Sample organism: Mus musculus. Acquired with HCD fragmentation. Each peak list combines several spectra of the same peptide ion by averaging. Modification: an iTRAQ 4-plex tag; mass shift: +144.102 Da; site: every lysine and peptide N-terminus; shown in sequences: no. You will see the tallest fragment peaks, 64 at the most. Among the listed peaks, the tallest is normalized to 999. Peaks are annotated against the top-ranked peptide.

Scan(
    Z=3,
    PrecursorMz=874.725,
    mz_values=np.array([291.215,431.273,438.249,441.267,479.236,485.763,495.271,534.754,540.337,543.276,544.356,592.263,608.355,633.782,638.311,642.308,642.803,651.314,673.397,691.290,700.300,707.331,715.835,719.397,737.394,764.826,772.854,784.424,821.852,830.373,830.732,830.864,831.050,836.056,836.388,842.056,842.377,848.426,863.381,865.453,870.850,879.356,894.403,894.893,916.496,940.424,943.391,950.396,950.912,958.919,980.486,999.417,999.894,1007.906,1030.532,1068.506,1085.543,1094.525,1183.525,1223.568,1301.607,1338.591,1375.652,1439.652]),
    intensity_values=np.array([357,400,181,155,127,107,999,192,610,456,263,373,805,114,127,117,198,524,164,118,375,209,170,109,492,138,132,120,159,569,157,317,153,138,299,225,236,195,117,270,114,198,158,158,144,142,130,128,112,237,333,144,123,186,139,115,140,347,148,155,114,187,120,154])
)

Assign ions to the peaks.
m/z 291.215: y1+ +K
m/z 438.249: y2+ +M[Oxidation]
m/z 495.271: y3+ +G
m/z 608.355: y4+ +L
m/z 737.394: y5+ +E
m/z 865.453: y6+ +Q
m/z 980.486: y7+ +D
m/z 1094.525: y8+ +N
m/z 1223.568: y9+ +E
m/z 1338.591: y10+ +D
m/z 1439.652: y11+ +T
m/z 638.311: b4+
m/z 940.424: b7+ +STN
m/z 1068.506: b8+ +Q
m/z 534.754: b8++
m/z 1183.525: b9+ +D
m/z 592.263: b9++
m/z 700.300: b11++ +TD
m/z 764.826: b12++ +E
m/z 821.852: b13++ +N
m/z 879.356: b14++ +D
m/z 943.391: b15++ +Q
m/z 1007.906: b16++ +E
m/z 431.273: y3-CH4SO+
m/z 544.356: y4-CH4SO+
m/z 673.397: y5-CH4SO+
m/z 719.397: y5-H2O+
m/z 848.426: y6-NH3+
m/z 916.496: y7-CH4SO+
m/z 1030.532: y8-CH4SO+
m/z 1375.652: y11-CH4SO+
m/z 441.267: b3-H3PO4+
m/z 540.337: b4-H3PO4+
m/z 707.331: b5-H2O+
m/z 485.763: b8-H3PO4++
m/z 1085.543: b9-H3PO4+
m/z 543.276: b9-H3PO4++
m/z 633.782: b10-H2O++
m/z 1301.607: b11-H3PO4+
m/z 651.314: b11-H3PO4++
m/z 691.290: b11-H2O++
m/z 715.835: b12-H3PO4++
m/z 772.854: b13-H3PO4++
m/z 830.373: b14-H3PO4++
m/z 870.850: b14-NH3++
m/z 894.403: b15-H3PO4++
m/z 958.919: b16-H3PO4++
m/z 842.056: precursor-H3PO4+++
m/z 830.864: b14-H3PO4++ M+1
m/z 842.377: precursor-H3PO4+++ M+1
m/z 894.893: b15-H3PO4++ M+1

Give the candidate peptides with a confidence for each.
RAS[Phospho]VSTNQDTDENDQELGM[Oxidation]K
Estimated confidence: strong
Runners-up: RASVS[Phospho]TNQDTDENDQELGM[Oxidation]K, very weak

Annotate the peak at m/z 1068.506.
mz=1068.506; ion=b8+; description=the first 8 residues (RASVSTNQ), charge 1+

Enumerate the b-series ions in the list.
b4, b7, b8, b9, b11, b12, b13, b14, b15 and b16.